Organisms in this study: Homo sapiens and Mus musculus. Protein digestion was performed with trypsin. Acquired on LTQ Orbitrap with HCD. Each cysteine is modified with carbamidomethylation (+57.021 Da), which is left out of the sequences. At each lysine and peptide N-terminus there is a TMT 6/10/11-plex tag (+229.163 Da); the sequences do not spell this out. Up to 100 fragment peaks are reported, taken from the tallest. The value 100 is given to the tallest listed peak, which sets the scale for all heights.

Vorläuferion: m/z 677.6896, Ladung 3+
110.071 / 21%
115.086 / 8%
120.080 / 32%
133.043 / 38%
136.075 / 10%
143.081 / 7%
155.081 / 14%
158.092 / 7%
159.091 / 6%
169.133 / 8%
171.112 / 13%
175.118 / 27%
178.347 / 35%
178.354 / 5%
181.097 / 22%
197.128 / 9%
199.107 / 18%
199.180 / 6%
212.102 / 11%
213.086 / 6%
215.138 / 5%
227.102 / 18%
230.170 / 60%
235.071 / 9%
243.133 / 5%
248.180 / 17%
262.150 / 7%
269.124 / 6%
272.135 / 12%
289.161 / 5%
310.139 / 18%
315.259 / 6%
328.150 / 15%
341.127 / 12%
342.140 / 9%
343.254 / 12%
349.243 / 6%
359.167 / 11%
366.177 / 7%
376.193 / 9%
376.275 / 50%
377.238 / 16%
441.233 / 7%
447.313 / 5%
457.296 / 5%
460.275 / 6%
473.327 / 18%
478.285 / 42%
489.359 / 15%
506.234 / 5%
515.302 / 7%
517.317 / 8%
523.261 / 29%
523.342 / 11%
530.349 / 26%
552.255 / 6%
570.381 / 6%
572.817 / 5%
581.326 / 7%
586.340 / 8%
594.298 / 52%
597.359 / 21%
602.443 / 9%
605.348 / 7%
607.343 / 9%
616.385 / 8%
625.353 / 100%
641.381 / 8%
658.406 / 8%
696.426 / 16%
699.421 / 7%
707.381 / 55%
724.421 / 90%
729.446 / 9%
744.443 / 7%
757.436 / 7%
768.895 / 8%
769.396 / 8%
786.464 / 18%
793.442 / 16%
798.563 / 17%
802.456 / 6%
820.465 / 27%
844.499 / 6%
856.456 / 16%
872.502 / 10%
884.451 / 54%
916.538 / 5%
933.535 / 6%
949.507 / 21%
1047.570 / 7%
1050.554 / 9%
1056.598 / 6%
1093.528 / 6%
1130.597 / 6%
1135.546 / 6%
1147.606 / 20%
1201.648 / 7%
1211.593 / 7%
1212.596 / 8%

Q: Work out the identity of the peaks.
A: {"y1": 175.118, "y2": 289.161, "y3": 376.193, "y4": 523.261, "y5": 594.298, "y6": 707.381, "y7": 820.465, "y8": 949.507, "y9": 1050.554, "y10": 1147.606, "b1": 377.238, "b2": 478.285, "b3": 625.353, "b4": 724.421, "b5": 884.451, "b8": 1211.593, "y1-17": 158.092, "y2-17": 272.135, "y3-17": 359.167, "y4-17": 506.234, "y7-18": 802.456, "b2-18": 460.275, "b3-18": 607.343, "a1": 349.243, "a3": 597.359, "a4": 696.426, "a5": 856.456, "internal PT-28": 171.112, "internal PT-18": 181.097, "internal PT": 199.107, "internal EI-28": 215.138, "internal EI": 243.133, "internal PTE-18": 310.139, "internal PTE": 328.150, "internal PTEI": 441.233, "imm F": 120.080, "imm C(cam)": 133.043, "whole tag": 230.170, "b8+i": 1212.596}

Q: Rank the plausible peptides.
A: FTFVCPTEIIAFSNR
Chance of being right: 0.99